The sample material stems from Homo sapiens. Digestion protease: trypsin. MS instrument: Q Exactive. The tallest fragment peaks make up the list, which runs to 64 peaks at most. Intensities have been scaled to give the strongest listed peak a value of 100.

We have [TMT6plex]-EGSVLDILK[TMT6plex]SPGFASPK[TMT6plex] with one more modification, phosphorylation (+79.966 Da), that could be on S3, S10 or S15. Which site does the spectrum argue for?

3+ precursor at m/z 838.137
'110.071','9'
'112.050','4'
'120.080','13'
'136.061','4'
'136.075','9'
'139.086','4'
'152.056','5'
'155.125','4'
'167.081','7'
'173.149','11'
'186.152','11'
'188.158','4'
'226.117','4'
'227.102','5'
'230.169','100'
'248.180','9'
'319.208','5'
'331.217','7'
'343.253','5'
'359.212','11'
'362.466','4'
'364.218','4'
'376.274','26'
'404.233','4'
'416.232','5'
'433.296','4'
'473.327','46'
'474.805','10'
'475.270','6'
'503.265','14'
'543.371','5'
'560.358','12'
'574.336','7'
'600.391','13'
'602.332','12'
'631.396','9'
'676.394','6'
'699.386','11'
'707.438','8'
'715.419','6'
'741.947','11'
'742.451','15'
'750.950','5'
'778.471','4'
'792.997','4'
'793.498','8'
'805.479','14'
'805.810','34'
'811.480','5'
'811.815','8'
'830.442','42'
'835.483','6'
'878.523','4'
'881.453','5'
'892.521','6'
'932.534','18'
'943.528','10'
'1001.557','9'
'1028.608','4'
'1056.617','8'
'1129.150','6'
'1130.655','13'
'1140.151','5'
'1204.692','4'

It is on S10, making the peptide [TMT6plex]-EGSVLDILK[TMT6plex]S[Phospho]PGFASPK[TMT6plex]. The modification must be on S10, not on S15, to fit y3+ at 560.358, y4+ at 631.396 and y7+ at 932.534. S10, not S3, is consistent with b3+ at 503.265, b4+ at 602.332 and b6+ at 830.442.

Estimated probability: 0.99
Ions assigned: tag ion = 230.169 | y2+ = 473.327 | b6+ = 830.442 | prec-H3PO4+++ isotope = 805.810 | y1+ = 376.274 | y7+ = 932.534 | b10-H3PO4++ isotope = 742.451 | b3+ = 503.265 | prec-H3PO4+++ = 805.479 | immonium F = 120.080 | b4+ = 602.332 | y3+ = 560.358 | b1+ = 359.212 | b10-H3PO4++ = 741.947 | b7+ = 943.528 | y4+ = 631.396 | y8-H3PO4+ = 1001.557 | b8+ = 1056.617 | b9++ = 707.438 | a1+ = 331.217 | a4+ = 574.336 | a3+ = 475.270 | y6+ = 835.483 | b5+ = 715.419 | b13-H3PO4++ = 892.521 | b2+ = 416.232 | y5+ = 778.471 | y16-H3PO4++ = 1028.608 | y11-H3PO4++ = 792.997